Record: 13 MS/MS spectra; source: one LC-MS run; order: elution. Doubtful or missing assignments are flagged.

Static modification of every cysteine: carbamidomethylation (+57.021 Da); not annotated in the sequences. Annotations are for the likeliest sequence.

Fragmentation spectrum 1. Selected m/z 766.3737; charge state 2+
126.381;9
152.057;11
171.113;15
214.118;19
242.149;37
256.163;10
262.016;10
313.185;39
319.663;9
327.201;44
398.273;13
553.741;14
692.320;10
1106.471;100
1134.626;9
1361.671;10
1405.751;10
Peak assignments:
692.320,y7
1106.471,y11
553.741,y11++
171.113,b2
242.149,b3
313.185,b4
214.118,int. AAA
256.163,int. AAL
327.201,int. AAAL
First choice: VAAALPGMESAQDSGK
Estimated probability: 90%
Other candidates: -
Modifications: none

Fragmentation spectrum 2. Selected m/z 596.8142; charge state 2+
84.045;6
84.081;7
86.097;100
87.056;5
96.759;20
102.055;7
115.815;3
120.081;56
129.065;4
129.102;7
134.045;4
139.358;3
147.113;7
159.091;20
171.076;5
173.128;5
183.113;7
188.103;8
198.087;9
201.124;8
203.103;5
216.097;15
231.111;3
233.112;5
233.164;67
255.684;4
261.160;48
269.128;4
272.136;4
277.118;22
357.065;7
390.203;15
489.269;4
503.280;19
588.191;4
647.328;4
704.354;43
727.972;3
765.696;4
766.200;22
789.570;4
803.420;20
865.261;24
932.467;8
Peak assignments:
147.113,y1
503.280,y5
647.328,y7
704.354,y8
803.420,y9
932.467,y10
261.160,b2
390.203,b3
489.269,b4
129.102,y1-H2O
233.164,a2
203.103,int. TT
277.118,int. FE
84.045,immonium E-H2O
84.081,immonium K-NH3
86.097,immonium L/I
102.055,immonium E
120.081,immonium F
First choice: LFEVGGSPGTTK
Estimated probability: 99%
Other candidates: -
Modifications: none

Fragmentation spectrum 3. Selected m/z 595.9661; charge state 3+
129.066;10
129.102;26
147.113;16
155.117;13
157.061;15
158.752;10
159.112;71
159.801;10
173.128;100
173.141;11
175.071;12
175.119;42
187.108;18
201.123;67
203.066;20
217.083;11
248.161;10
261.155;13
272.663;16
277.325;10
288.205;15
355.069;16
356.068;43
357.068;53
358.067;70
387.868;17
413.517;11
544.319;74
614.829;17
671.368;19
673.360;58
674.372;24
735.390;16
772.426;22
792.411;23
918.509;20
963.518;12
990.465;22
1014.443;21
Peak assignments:
175.119,y1
544.319,y4
272.663,y4++
673.360,y5
772.426,y6
614.829,y10++
671.368,y11++
735.390,y12++
792.411,y13++
203.066,b2
1014.443,b9
175.071,a2
First choice: SDNQIRNADVELQQR
Estimated probability: 99%
Other candidates: -
Modifications: none

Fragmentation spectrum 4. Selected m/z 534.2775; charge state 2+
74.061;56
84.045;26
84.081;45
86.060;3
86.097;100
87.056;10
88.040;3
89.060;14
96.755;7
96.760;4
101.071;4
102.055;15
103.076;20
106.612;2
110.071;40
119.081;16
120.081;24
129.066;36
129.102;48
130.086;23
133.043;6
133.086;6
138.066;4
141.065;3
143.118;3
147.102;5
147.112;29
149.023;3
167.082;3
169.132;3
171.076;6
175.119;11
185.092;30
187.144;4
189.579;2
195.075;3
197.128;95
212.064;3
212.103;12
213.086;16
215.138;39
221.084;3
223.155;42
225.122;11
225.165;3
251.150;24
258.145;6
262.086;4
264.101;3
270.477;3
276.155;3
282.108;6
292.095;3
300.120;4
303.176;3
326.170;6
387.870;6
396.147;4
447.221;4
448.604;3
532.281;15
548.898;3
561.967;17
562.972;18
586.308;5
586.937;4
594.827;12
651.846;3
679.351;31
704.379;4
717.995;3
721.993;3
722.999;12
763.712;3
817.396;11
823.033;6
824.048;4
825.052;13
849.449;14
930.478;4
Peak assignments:
147.112,y1
276.155,y2
447.221,y4
817.396,y8
930.478,y9
251.150,b2
129.102,y1-H2O
130.086,y1-NH3
258.145,y2-H2O
532.281,b5-H2O
223.155,a2
84.045,immonium E-H2O
84.081,immonium K-NH3
86.097,immonium L/I
87.056,immonium N
88.040,immonium D
102.055,immonium E
110.071,immonium H
First choice: HIADLAGNEK
Estimated probability: 99%
Other candidates: -
Modifications: none

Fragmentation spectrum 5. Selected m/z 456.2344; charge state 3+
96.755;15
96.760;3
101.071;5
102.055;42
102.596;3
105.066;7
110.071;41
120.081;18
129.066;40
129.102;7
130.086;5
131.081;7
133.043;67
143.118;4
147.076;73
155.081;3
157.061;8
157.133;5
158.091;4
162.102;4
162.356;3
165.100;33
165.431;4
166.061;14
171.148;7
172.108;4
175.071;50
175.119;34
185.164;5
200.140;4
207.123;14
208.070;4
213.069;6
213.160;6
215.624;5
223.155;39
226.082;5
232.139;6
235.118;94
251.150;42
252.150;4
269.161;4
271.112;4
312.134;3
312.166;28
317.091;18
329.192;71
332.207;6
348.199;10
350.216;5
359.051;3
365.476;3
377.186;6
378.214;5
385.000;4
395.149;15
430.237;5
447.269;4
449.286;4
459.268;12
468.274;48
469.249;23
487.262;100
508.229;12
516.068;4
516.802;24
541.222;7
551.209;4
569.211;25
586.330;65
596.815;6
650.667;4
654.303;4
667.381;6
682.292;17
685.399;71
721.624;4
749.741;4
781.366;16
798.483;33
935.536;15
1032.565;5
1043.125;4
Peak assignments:
175.119,y1
232.139,y2
329.192,y3
165.100,y3++
430.237,y4
215.624,y4++
487.262,y5
586.330,y6
685.399,y7
798.483,y8
935.536,y9
468.274,y9++
516.802,y10++
596.815,y11++
175.071,b2
569.211,b5
682.292,b6
781.366,b7
158.091,y1-NH3
312.166,y3-NH3
469.249,y5-H2O
667.381,y7-H2O
459.268,y9-H2O++
157.061,b2-H2O
317.091,b3-H2O
147.076,a2
541.222,a5
654.303,a6
155.081,int. PG
185.164,int. IV-CO
207.123,int. PH-CO
213.160,int. IV
223.155,int. HI-CO
235.118,int. PH
251.150,int. HI
348.199,int. PHI
350.216,int. HIV
395.149,int. CPH
447.269,int. PHIV
449.286,int. HIVV
508.229,int. CPHI
110.071,immonium H
133.043,immonium C(cam)
First choice: SSCPHIVVGTPGR
Estimated probability: 99%
Other candidates: -
Modifications: only the fixed ones

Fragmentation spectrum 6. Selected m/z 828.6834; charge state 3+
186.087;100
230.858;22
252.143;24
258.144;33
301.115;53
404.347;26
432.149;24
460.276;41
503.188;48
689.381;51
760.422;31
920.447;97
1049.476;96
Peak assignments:
460.276,y4
689.381,y6
760.422,y7
920.447,y8
1049.476,y9
186.087,b2
301.115,b3
432.149,b4
503.188,b5
258.144,y2-H2O
First choice: NADMAEDM(+15.99)QQDAVECATQALEK
Estimated probability: 85%
Other candidates: -
Modifications: oxidation on M8

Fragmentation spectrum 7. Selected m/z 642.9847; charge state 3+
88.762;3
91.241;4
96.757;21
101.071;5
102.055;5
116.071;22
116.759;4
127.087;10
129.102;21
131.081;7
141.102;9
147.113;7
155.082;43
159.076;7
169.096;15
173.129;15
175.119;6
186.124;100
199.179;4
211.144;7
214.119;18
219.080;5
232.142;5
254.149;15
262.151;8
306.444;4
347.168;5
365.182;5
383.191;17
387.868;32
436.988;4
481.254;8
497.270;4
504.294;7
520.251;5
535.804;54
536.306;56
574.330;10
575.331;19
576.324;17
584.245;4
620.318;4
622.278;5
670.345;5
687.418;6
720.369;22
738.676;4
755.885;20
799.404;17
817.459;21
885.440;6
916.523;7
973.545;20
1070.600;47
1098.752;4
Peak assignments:
175.119,y1
576.324,y5
520.251,y9++
620.318,y11++
720.369,y13++
755.885,y14++
799.404,y15++
159.076,b2
131.081,a2
First choice: ASGNSATVISHNPDSGRTR
Estimated probability: 90%
Other candidates: -
Modifications: none

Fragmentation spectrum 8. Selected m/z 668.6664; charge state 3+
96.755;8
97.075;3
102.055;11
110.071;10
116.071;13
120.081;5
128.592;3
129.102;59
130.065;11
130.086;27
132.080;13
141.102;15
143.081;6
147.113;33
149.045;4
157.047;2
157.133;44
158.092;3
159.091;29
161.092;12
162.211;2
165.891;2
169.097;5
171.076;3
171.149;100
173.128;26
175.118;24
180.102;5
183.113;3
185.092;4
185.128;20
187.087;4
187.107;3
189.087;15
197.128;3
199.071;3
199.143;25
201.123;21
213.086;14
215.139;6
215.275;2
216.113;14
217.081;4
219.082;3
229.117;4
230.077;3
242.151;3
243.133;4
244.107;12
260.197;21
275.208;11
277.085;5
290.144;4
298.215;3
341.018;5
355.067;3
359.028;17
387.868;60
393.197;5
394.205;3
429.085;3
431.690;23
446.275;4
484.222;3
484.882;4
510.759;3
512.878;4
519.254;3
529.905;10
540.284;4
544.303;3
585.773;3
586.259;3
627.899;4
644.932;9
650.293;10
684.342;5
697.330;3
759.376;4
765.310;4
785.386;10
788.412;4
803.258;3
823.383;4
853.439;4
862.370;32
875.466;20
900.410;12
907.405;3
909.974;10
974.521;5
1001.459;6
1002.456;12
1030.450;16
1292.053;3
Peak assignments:
175.118,y1
519.254,y5
650.293,y6
765.310,y7
862.370,y8
431.690,y8++
1030.450,y10
446.275,b4
875.466,b9
974.521,b10
158.092,y1-NH3
169.097,b2-NH3
102.055,immonium E
120.081,immonium F
First choice: KGFLGTGVDVPAPDMGTGER
Estimated probability: 90%
Other candidates: -
Modifications: none

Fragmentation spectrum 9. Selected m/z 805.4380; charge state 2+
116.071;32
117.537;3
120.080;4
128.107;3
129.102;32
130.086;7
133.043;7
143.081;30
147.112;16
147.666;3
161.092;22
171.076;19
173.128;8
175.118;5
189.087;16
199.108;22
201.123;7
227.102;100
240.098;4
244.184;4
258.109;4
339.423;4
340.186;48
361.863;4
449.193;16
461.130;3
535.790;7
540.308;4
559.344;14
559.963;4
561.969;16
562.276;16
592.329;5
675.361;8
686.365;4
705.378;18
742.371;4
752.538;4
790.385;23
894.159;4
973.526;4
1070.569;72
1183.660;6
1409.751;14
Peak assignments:
147.112,y1
559.344,y5
973.526,y9
1070.569,y10
535.790,y10++
1183.660,y11
592.329,y11++
1409.751,y13
705.378,y13++
201.123,b2
540.308,b5
129.102,y1-H2O
130.086,y1-NH3
173.128,a2
340.186,int. PEL
First choice: VTPELPGLEDLGIEK
Estimated probability: 90%
Other candidates: -
Modifications: none

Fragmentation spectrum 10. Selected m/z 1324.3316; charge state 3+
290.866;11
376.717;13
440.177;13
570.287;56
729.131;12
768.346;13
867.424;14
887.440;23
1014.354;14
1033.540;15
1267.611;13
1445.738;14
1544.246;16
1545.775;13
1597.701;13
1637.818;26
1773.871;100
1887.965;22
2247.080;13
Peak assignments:
1033.540,y9
1773.871,y16
887.440,y16++
570.287,b5
440.177,b4-NH3
768.346,b7-NH3
867.424,b8-NH3
First choice: NLDNLQSVAQSCADVEKLVLPADLTNESLTDEIVEK
Estimated probability: 60%
Other candidates: -

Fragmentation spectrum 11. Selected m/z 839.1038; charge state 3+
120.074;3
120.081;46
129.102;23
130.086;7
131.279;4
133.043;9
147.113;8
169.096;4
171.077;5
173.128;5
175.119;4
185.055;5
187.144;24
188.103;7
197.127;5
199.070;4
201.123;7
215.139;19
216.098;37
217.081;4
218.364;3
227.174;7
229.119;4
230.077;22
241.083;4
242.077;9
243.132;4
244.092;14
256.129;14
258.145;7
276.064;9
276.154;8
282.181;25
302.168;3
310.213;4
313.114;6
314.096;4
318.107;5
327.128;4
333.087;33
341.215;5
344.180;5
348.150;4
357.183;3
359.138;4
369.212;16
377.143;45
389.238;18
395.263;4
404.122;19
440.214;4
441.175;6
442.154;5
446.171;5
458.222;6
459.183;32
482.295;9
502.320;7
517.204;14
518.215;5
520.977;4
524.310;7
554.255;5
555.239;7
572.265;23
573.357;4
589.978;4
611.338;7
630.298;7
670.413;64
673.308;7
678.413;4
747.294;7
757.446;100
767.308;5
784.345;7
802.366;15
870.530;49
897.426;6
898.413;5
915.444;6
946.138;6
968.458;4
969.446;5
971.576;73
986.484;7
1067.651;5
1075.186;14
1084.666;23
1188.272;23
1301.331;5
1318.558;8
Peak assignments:
147.113,y1
276.154,y2
389.238,y3
502.320,y4
573.357,y5
670.413,y6
757.446,y7
870.530,y8
971.576,y9
1084.666,y10
216.098,b2
459.183,b4
572.265,b5
673.308,b6
802.366,b7
915.444,b8
986.484,b9
1318.558,b12
129.102,y1-H2O
130.086,y1-NH3
258.145,y2-H2O
1067.651,y10-NH3
199.070,b2-NH3
313.114,b3-H2O
314.096,b3-NH3
441.175,b4-H2O
442.154,b4-NH3
554.255,b5-H2O
555.239,b5-NH3
784.345,b7-H2O
897.426,b8-H2O
898.413,b8-NH3
968.458,b9-H2O
969.446,b9-NH3
188.103,a2
169.096,int. PA
173.128,int. IS-CO
187.144,int. IT-CO
197.127,int. IT-H2O
201.123,int. IS
215.139,int. IT
217.081,int. TD
227.174,int. LL
229.119,int. DL
243.132,int. EL
244.092,int. DQ
256.129,int. SPA
276.064,int. CD
282.181,int. PAL
333.087,int. GCD
344.180,int. ITE
369.212,int. ISPA
395.263,int. PALL
404.122,int. AGCD
446.171,int. GCDL
458.222,int. TDQI
524.310,int. PALLE
133.043,immonium C(cam)
First choice: NTDQITELAGCDLLTISPALLEK
Estimated probability: 99%
Other candidates: -
Modifications: only the fixed ones

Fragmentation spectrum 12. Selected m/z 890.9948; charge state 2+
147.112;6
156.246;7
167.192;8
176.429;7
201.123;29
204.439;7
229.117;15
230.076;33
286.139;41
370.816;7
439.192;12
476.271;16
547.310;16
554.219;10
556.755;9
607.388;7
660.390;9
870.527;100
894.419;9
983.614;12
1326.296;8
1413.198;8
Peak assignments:
147.112,y1
476.271,y4
547.310,y5
660.390,y6
870.527,y8
983.614,y9
230.076,b3
439.192,b6-H2O
554.219,b7-NH3
201.123,int. DI-CO
229.117,int. DI
First choice: DGGLGGNLNIPLLADITK
Estimated probability: 90%
Other candidates: -
Modifications: none

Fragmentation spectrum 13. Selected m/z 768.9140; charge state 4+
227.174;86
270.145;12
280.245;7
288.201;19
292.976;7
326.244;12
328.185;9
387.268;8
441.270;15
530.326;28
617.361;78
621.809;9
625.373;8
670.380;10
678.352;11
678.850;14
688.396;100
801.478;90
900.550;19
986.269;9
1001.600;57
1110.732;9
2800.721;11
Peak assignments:
288.201,y2
530.326,y4
617.361,y5
688.396,y6
801.478,y7
900.550,y8
1001.600,y9
227.174,b2
326.244,b3
441.270,b4
678.352,b12++
670.380,y6-H2O
328.185,int. LVD
678.850,b12++ isotope
First choice: ILVDLSKVQDDEVGDGTTSVTVLASELLR
Estimated probability: 90%
Other candidates: -
Modifications: none

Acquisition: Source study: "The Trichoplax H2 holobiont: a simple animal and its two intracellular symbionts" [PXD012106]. The sample was obtained from Trichoplax sp. H2. Recorded for this sample: material: whole animals. The protease used was trypsin. Acquisition: HCD on Q Exactive.